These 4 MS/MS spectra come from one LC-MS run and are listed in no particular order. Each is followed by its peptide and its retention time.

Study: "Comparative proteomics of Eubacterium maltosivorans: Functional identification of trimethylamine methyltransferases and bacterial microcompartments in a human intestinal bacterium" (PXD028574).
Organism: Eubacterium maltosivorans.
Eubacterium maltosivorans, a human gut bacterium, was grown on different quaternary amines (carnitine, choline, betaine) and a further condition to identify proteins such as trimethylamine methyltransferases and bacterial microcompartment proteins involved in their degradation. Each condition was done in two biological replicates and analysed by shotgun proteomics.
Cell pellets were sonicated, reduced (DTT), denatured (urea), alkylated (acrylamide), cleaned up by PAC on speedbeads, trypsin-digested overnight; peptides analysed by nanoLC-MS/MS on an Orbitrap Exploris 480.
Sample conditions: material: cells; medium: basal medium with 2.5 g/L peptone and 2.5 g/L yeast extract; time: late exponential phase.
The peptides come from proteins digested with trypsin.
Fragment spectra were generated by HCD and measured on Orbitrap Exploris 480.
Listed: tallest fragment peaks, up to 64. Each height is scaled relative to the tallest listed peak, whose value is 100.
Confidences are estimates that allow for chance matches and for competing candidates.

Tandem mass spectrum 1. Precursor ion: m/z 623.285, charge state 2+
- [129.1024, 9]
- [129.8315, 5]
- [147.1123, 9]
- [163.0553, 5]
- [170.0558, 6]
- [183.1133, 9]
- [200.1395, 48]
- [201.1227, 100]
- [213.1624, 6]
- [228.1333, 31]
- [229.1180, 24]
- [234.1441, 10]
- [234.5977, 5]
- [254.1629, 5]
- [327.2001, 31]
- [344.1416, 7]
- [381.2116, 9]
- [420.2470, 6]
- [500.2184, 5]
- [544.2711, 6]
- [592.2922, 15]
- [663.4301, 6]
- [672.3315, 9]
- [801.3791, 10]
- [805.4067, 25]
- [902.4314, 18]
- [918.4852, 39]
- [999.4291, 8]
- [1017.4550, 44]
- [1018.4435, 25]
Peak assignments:
147.1123 → y1 +K
234.1441 → y2 +S
381.2116 → y3 +F
544.2711 → y4 +Y
672.3315 → y5 +Q
801.3791 → y6 +E
902.4314 → y7 +T
1017.4550 → y8 +D
229.1180 → b2 +DL
344.1416 → b3 +D
129.1024 → y1-H2O
999.4291 → y8-H2O
500.2184 → y8-H2O^2
201.1227 → a2
Top hit: DLDTEQYFSK, almost certain, 99%
Probably co-isolated: NLVLNVGDSSVK/2 at m/z 622.84, with b2 228.1333, b3 327.2001, y4 420.2470, y6 592.2922, y8 805.4067, y9 918.4852
Recorded at 22.3 min

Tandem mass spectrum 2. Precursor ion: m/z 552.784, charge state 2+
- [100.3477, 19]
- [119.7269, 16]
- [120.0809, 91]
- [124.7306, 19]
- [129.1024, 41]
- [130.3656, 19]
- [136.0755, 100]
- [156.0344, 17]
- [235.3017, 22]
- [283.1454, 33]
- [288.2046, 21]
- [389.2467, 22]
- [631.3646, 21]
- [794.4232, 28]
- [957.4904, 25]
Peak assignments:
389.2467 → y3 +LEK
631.3646 → y5 +EI
794.4232 → y6 +Y
957.4904 → y7 +Y
129.1024 → y1-H2O
283.1454 → a2
120.0809 → imm. F
136.0755 → imm. Y
Top hit: FYYEILEK, almost certain, 99%
Recorded at 28.4 min

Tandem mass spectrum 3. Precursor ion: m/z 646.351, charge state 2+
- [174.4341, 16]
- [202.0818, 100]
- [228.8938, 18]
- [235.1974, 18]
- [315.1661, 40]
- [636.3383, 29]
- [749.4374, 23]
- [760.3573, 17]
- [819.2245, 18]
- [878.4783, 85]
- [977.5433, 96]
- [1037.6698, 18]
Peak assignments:
636.3383 → y5
749.4374 → y6 +I
878.4783 → y7 +E
977.5433 → y8 +V
202.0818 → b2 +SN
315.1661 → b3 +I
Top hit: SNIVEISNLFR, almost certain, 99%
Recorded at 36.8 min

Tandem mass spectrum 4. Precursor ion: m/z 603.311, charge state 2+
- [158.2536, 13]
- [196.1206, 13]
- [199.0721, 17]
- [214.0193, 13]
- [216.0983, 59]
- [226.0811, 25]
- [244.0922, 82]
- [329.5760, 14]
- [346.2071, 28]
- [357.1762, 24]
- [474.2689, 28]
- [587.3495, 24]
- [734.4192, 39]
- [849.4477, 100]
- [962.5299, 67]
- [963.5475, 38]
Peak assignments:
346.2071 → y3 +AQK
474.2689 → y4 +Q
587.3495 → y5 +L
734.4192 → y6 +F
849.4477 → y7 +D
962.5299 → y8 +I
244.0922 → b2 +NE
357.1762 → b3 +I
226.0811 → b2-H2O
216.0983 → a2
Top hit: NEIDFLQAQK, almost certain, 99%
Recorded at 24.6 min